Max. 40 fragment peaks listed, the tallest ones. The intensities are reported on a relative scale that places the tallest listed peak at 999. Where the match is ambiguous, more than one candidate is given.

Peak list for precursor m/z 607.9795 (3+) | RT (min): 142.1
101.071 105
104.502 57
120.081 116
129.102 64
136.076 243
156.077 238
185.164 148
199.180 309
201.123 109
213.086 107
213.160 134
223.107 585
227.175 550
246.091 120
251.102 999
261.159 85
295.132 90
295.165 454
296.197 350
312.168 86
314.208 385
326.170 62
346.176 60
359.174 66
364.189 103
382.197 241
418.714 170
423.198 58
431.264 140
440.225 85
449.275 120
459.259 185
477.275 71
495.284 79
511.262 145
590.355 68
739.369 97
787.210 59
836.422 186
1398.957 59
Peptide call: VLMNLEAQSPDIAQGVH (good, 90%)
Modifications: none; Formula: C78H128N22O26S; Theoretical neutral mass: 1820.9091 Da; Precursor mass error: +4.2 ppm; Intensity explained: 20%; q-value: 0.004; Peptide ends: one end was not made by the enzyme
What each peak is: 156.077: y1; 836.422: y8; 418.714: y8++; 185.164: a2; 511.262: y5; 213.160: b2; 101.071: imm(Q); 739.369: y7; 312.168: y3; 440.225: y4; 423.198: y4-NH3

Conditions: Species: Physcomitrium patens. Sample details: material: protonema; treatment: high light; time: 1 h; mixed genotypes: wild type background (plastid roGFP2 sensor line) and gr1 knockout. Enzyme: trypsin. Instrument: Q Exactive; fragmentation: HCD.